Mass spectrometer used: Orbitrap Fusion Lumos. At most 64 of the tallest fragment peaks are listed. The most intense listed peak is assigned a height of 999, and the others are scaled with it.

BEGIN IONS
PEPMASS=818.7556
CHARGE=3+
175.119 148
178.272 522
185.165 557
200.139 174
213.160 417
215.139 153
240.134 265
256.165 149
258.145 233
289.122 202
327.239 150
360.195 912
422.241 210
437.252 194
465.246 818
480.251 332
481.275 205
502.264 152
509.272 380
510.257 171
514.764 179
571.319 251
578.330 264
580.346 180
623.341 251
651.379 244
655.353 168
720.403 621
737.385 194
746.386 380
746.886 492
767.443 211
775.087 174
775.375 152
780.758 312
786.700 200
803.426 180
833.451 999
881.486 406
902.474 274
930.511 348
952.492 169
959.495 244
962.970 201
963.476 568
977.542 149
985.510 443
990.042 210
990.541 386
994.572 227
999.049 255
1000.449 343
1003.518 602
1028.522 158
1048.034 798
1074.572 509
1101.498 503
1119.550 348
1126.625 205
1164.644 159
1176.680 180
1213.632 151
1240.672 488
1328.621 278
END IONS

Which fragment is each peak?
y3 +FQK 422.241
y4 +S 509.272
y7 +PNL 833.451
y8 +S[Phospho] 1000.449
y9 +T 1101.498
y11 +NI 1328.621
y18++ 1048.034
b2 +VI 213.160
b3 +M[Oxidation] 360.195
b8 930.511
b10 +PV 1126.625
b11 +N 1240.672
y2-NH3 258.145
y8-H3PO4 902.474
y9-H3PO4 1003.518
y9-H3PO4++ 502.264
y18-H3PO4++ 999.049
b11-CH4SO 1176.680
a2 185.165
internal-IT 215.139
internal-PPKFT 571.319

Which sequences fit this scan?
VIM[Oxidation]PPKFTPVNITS[Phospho]PNLSFQK
Estimated probability: 0.99

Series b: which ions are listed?
b2, b3, b8, b10 and b11.

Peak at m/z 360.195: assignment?
m/z 360.195 is b3: the first 3 residues (VIM), charge 1+.

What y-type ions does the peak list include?
y3, y4, y7, y8, y9, y11 and y18.